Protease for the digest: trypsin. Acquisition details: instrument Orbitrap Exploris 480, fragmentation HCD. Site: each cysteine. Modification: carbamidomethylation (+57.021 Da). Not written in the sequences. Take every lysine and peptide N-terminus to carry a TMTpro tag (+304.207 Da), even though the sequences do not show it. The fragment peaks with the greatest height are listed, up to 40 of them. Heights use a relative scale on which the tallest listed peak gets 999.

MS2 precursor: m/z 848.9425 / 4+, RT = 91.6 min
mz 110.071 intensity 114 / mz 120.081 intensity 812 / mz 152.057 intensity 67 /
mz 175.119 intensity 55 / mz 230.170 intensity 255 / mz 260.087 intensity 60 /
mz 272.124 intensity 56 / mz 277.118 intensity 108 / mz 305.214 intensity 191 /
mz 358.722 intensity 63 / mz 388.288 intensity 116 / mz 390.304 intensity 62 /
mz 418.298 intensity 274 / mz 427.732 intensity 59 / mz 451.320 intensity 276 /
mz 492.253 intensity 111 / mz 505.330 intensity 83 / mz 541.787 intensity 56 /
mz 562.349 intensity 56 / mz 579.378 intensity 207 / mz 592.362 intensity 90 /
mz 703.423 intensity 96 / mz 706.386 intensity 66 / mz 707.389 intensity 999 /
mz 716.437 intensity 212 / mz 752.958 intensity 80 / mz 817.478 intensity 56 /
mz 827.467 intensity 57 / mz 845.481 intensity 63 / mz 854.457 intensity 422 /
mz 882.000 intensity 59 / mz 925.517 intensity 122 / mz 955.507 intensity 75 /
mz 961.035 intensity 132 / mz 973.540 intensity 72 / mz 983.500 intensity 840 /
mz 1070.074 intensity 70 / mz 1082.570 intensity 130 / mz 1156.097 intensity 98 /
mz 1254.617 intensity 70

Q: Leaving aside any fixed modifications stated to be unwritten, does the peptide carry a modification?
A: No, there is none to report.

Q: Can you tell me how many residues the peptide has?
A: 22 amino acid residues.

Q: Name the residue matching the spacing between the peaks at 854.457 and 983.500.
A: The difference is 129.043, which corresponds to glutamate (E), residue mass 129.043.

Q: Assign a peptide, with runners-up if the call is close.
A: ISSDFEVGDSMASEEVKQEHQK
Assignment confidence: 0.99

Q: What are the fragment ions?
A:
| m/z | ion |
|---|---|
| 110.071 | imm(H) |
| 120.081 | imm(F) |
| 260.087 | int(GDS) |
| 272.124 | int(VGD) |
| 277.118 | int(FE) |
| 305.214 | intact tag |
| 358.722 | y3++ |
| 390.304 | a1 |
| 418.298 | b1 |
| 451.320 | y1 |
| 505.330 | b2 |
| 562.349 | y2-NH3 |
| 579.378 | y2 |
| 592.362 | b3 |
| 703.423 | y6++ |
| 707.389 | b4 |
| 716.437 | y3 |
| 752.958 | y7++ |
| 817.478 | y8++ |
| 827.467 | y4-H2O |
| 845.481 | y4 |
| 854.457 | b5 |
| 882.000 | y9++ |
| 925.517 | y10++ |
| 955.507 | a6 |
| 961.035 | y11++ |
| 973.540 | y5 |
| 983.500 | b6 |
| 1070.074 | y13++ |
| 1082.570 | b7 |
| 1156.097 | y15++ |
| 1254.617 | b9 |

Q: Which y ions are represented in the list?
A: y1, y2, y3, y4, y5, y6, y7, y8, y9, y10, y11, y13 and y15.